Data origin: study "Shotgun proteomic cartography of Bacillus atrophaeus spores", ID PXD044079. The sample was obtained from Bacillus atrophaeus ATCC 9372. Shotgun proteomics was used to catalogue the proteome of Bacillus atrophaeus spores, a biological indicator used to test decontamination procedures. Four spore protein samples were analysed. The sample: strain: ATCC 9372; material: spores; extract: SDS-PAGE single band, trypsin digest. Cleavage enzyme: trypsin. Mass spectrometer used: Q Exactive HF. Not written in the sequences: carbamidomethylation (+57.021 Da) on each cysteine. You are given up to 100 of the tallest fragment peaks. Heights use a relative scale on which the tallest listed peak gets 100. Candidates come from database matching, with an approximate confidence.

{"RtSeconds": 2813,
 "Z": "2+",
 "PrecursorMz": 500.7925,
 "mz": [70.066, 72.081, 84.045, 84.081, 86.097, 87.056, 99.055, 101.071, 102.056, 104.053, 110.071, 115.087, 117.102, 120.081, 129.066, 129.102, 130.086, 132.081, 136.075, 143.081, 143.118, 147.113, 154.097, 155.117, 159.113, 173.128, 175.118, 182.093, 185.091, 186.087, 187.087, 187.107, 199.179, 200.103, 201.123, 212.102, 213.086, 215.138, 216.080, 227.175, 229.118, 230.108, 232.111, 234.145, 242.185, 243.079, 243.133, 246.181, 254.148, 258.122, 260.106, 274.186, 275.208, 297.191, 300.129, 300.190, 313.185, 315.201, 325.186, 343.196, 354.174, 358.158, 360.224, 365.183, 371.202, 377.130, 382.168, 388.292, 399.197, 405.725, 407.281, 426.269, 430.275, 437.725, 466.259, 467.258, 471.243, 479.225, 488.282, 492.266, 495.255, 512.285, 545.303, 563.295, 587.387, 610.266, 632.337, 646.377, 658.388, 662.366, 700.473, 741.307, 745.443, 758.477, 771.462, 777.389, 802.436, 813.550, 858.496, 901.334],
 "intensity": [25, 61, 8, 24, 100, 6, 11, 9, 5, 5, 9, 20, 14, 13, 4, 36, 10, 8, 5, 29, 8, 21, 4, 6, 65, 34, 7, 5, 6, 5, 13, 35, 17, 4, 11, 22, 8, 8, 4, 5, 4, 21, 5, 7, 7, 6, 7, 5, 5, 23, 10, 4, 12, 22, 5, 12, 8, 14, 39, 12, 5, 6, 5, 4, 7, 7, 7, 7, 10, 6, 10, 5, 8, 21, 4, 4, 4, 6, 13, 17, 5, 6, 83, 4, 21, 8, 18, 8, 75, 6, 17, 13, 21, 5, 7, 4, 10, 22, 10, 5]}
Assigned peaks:
ion	m/z
Imm-V	72.08
Imm-K-NH3	84.08
Imm-L/I	86.10
Imm-N	87.06
a2	115.09
y1-H2O	129.10
y1-NH3	130.09
b2	143.08
y1	147.11
internal GGA	186.09
b3-H2O	212.10
y2	246.18
internal GGAN	300.13
a4	315.20
b4-H2O	325.19
b4	343.20
y3	360.22
y5	488.28
y6	545.30
y7	658.39
y9	858.50
Ranked matches:
* AASIIGGANVK	99%
Modifications: none; Elemental formula: C43H77N13O14; Theoretical neutral mass: 999.5713 Da; Mass error: -0.8 ppm; Intensity explained: 42%; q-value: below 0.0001; Measured neutral mass: 999.570 Da
Looks chimeric with: SVLLAQIKK [z=2] - b2 187.11, y2 275.21, b3 300.19, y3 388.29, y5 587.39, y6 700.47, y7 813.55